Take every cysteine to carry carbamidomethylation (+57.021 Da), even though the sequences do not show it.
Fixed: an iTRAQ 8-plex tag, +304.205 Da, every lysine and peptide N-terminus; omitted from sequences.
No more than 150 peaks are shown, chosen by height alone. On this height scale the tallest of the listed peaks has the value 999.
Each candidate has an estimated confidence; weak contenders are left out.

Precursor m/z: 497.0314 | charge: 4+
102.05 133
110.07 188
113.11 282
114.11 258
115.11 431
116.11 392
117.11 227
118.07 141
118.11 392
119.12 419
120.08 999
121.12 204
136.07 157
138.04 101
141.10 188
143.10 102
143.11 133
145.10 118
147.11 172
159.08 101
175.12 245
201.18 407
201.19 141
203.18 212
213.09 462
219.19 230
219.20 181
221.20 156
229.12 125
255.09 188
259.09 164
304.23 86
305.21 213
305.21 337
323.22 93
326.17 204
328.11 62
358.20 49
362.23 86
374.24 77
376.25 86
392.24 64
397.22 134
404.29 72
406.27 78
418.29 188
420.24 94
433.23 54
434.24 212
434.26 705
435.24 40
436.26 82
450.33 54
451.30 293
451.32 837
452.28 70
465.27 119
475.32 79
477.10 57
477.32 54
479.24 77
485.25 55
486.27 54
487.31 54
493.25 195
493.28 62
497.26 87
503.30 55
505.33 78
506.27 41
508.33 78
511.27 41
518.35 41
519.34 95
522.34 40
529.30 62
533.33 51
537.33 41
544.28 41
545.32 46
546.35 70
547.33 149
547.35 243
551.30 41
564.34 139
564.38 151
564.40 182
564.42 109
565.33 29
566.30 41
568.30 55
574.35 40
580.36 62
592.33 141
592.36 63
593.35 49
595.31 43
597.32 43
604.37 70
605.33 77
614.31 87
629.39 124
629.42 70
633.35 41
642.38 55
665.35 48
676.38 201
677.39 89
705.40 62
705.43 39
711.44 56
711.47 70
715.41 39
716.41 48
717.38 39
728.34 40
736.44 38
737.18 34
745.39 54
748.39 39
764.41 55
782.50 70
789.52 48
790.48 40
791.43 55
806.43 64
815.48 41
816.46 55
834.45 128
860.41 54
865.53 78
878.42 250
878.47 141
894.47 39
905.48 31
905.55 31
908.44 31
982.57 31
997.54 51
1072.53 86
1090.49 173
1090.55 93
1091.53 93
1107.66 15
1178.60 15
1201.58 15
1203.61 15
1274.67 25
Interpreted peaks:
m/z 102.05: E immonium
m/z 113.11: reporter
m/z 114.11: reporter
m/z 115.11: reporter
m/z 116.11: reporter
m/z 117.11: reporter
m/z 118.11: reporter
m/z 119.12: reporter
m/z 121.12: reporter
m/z 305.21: whole tag
m/z 434.26: b1
m/z 451.32: y1
m/z 519.34: a2
m/z 547.33: b2
m/z 564.40: y2
m/z 676.38: b3
m/z 711.47: y3
m/z 745.39: b4-18
m/z 782.50: y4
m/z 860.41: b5-18
m/z 878.42: b5
m/z 1072.53: b7-18
m/z 1107.66: y7
m/z 1203.61: b8
Rank 1: ELESDPDLAFLK
Assignment confidence: 0.99
Mods: only the fixed ones; Error: -0.7 ppm; Bond coverage: 8 of 11; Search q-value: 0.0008; Measured neutral mass: 1984.096 Da; Residues the ladder does not order: S4-D5, P6-L8

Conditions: The analysed material came from Arachis hypogaea. Recorded for this sample: run type: fraction series; material: shell; extract: high-pH reversed-phase peptide fraction; itraq channels: mixed treatment conditions. The protease used was trypsin. Spectra from TripleTOF 5600.